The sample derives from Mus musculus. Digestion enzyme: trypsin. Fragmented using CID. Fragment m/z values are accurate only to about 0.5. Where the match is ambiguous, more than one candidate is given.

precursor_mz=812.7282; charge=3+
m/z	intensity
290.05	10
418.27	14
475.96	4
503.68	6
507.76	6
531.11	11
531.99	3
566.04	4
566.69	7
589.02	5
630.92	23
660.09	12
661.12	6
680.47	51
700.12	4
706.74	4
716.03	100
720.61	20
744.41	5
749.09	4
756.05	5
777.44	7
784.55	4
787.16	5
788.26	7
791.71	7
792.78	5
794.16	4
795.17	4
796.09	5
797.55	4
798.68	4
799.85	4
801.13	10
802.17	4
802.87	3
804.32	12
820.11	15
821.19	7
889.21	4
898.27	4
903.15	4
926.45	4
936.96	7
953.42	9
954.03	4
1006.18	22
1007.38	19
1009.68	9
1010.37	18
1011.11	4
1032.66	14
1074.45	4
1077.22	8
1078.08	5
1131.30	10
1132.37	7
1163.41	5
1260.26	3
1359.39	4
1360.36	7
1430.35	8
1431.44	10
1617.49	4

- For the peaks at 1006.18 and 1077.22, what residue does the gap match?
  The peaks are 71.04 apart, matching alanine (A) with residue mass 71.04.

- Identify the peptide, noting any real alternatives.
  [+229.1629]-GLDTETWVEVAWC[+57.0215]ELQDR - 0.99

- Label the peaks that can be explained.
  y2: 290.05
y3: 418.27
y7++: 503.68
y4: 531.11
y4 13C: 531.99
b9++: 630.92
y5: 660.09
y5 13C: 661.12
b10++: 680.47
b11-H2O++: 706.74
b11++: 716.03
y6: 820.11
y6 13C: 821.19
b14++: 953.42
y7: 1006.18
b15++ or y16-H2O++: 1009.68
y8: 1077.22
y8 13C: 1078.08
b8 or b17++: 1131.30
b9: 1260.26
b10: 1359.39
b11: 1430.35

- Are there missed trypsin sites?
  The peptide contains none.

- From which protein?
  Serine/threonine-protein kinase WNK3 (Wnk3, Q80XP9), residues 163 to 180 (not unique: other genes encoding it, 1).

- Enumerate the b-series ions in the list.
  b9, b10, b11 and b14.

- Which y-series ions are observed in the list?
  y2, y3, y4, y5, y6, y7 and y8.